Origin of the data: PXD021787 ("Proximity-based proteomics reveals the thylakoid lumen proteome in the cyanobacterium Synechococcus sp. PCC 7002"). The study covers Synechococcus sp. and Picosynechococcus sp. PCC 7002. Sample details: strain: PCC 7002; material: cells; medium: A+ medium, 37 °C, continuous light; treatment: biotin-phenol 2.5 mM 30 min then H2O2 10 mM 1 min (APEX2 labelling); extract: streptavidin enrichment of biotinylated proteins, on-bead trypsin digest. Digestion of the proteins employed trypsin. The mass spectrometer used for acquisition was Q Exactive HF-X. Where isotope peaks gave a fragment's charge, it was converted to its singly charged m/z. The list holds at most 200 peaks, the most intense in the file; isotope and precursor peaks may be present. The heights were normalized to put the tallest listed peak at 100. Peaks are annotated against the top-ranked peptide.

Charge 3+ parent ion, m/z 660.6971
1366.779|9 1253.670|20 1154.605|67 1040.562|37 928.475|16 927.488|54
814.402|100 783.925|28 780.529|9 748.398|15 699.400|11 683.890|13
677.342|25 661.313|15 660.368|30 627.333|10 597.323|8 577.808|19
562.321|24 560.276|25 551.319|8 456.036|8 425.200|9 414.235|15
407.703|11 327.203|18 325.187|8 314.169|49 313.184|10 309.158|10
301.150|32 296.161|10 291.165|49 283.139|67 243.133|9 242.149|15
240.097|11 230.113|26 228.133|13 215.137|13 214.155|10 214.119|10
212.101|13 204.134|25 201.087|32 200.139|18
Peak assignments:
204.134 → y2
291.165 → y3
562.321 → y6
677.342 → y7
814.402 → y8
407.703 → y8 2+
927.488 → y9
1040.562 → y10
1154.605 → y11
577.808 → y11 2+
1253.670 → y12
627.333 → y12 2+
1366.779 → y13
683.890 → y13 2+
748.398 → y14 2+
783.925 → y15 2+
301.150 → b3
414.235 → b4
283.139 → b3-H2O
200.139 → int(NL-CO)
201.087 → int(AE)
212.101 → int(TQ-H2O)
214.119 → int(VN)
214.155 → int(QL-CO)
215.137 → int(TI)
228.133 → int(NL)
230.113 → int(TQ)
242.149 → int(QL)
243.133 → int(EL)
296.161 → int(LAE-H2O)
313.184 → int(QLA)
314.169 → int(LAE)
327.203 → int(LVN)
Top candidate: ATQLAELVNLIHDGTISGK
Estimated probability: 99%
Chemical formula: C86H146N24O29
Monoisotopic mass: 1979.0688 Da
Backbone bonds with an ion: 13 of 18
Measured neutral mass: 1979.069 Da